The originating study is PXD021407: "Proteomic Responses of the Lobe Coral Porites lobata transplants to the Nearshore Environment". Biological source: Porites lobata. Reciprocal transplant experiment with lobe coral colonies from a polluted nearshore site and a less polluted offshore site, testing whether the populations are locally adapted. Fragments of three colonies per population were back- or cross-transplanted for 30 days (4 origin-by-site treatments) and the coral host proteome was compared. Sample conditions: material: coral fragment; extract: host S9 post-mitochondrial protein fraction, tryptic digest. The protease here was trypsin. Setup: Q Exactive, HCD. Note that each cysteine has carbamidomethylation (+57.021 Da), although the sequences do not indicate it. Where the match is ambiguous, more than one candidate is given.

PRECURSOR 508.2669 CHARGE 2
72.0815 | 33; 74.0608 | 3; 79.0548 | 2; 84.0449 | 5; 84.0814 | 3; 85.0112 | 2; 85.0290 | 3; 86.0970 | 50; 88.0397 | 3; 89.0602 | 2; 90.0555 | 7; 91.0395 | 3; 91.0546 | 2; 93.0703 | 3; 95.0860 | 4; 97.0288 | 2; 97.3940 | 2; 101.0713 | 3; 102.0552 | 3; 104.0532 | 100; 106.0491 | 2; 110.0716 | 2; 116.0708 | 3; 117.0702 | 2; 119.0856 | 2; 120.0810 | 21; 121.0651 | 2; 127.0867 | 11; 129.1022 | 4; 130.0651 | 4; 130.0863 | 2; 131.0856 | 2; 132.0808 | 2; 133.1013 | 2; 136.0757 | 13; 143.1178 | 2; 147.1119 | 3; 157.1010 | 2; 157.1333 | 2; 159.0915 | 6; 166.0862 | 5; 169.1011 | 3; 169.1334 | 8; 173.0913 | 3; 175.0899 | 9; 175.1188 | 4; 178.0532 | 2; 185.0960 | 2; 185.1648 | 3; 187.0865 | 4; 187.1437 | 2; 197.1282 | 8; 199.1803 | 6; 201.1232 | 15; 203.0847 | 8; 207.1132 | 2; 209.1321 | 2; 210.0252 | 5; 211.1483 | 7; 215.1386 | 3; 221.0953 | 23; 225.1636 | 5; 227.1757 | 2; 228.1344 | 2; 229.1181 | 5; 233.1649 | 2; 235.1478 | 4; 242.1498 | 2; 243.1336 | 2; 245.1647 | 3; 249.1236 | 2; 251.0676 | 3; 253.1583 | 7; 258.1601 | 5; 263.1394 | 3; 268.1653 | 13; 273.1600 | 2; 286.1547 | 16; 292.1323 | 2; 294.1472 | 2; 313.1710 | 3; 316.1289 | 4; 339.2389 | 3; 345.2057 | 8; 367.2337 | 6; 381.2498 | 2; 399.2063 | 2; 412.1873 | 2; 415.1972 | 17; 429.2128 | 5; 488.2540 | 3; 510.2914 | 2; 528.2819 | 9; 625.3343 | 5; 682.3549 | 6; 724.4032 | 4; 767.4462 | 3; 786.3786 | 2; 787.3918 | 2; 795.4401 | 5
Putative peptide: VWELPVAMA
Match probability: 0.99
Next best: none
PTMs: none
Precursor error: -1.6 ppm
Matched intensity: 56%
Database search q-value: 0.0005
Source protein: Perilipin (PLOB_00000791, A0ABN8N6X8)
Location: 20-28
Species: Porites lobata
Neutral mass: 1014.519 Da
Order not fixed by the main ion series: V1-W2
Identified fragments: 72.0815: imm(V); 84.0449: imm(E-H2O); 86.0970: imm(L/I); 90.0555: y1; 102.0552: imm(E); 104.0532: imm(M); 159.0915: imm(W); 169.1334: internal-PV-CO; 197.1282: internal-PV; 203.0847: y2-H2O; 215.1386: internal-EL-CO; 221.0953: y2; 243.1336: internal-EL; 258.1601: a2; 268.1653: internal-PVA; 286.1547: b2; 292.1323: y3; 316.1289: internal-WE; 381.2498: internal-LPVA; 399.2063: internal-PVAM; 415.1972: b3; 429.2128: internal-WEL; 488.2540: y5; 528.2819: b4; 625.3343: b5; 724.4032: b6; 767.4462: a7; 795.4401: b7